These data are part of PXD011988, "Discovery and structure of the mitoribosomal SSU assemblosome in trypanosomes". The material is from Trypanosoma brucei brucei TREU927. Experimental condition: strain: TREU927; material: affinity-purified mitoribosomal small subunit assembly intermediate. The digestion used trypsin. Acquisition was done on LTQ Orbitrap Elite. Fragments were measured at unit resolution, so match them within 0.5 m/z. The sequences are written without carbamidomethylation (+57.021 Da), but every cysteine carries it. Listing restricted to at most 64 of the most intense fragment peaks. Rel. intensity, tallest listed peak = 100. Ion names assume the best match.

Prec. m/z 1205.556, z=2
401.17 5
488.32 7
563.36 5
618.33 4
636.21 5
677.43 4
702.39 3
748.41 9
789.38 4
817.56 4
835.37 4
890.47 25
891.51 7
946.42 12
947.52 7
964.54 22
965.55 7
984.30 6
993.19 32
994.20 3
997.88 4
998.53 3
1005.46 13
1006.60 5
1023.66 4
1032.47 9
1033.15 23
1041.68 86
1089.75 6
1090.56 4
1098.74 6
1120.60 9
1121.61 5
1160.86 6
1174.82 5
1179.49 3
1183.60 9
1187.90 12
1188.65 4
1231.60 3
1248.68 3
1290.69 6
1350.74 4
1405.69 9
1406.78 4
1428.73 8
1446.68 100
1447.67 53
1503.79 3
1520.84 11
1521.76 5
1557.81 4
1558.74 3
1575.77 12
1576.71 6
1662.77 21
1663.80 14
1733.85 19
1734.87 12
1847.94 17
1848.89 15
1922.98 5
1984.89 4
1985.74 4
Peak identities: 401.17 [y3 +PER], 488.32 [y4 +S], 702.39 [y6 +TL], 789.38 [y7 +S], 890.47 [y8 +T], 1005.46 [y9 +D], 1120.60 [y10 +D], 1248.68 [y11 +Q], 1446.68 [y13 +PT], 1575.77 [y14 +E], 1662.77 [y15 +S], 1733.85 [y16 +A], 1847.94 [y17 +N], 1984.89 [y18 +H], 993.19 [y18 2+], 1041.68 [y19 2+ +P], 1098.74 [y20 2+ +N], 563.36 [b5], 677.43 [b6 +N], 748.41 [b7 +A], 835.37 [b8 +S], 964.54 [b9 +E], 1290.69 [b12 +PTQ], 1405.69 [b13 +D], 1520.84 [b14 +D], 1922.98 [b18], 1231.60 [y11-NH3], 1428.73 [y13-H2O], 1557.81 [y14-H2O], 1032.47 [y19-H2O 2+], 817.56 [b8-H2O], 946.42 [b9-H2O], 1503.79 [b14-NH3], 891.51 [y8 iso1], 965.55 [b9 iso1], 1006.60 [y9 iso1], 1121.61 [y10 iso1], 1406.78 [b13 iso1], 1447.67 [y13 iso1], 1521.76 [b14 iso1], 1576.71 [y14 iso1], 1663.80 [y15 iso1], 1734.87 [y16 iso1], 1848.89 [y17 iso1], 1985.74 [y18 iso1]
Sequences that fit:
* TLNPHNASEPTQDDTSTLSPER - near certain, 99%
Modified residues: none
Elemental formula: C98H156N30O41
Calculated mass: 2409.1044 Da
Matched intensity: 84%
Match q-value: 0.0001
Organism: Trypanosoma brucei
Neutral mass: 2409.097 Da
Residues the ladder does not order: T1-L2, P10-T11, T17-L18, P20-R22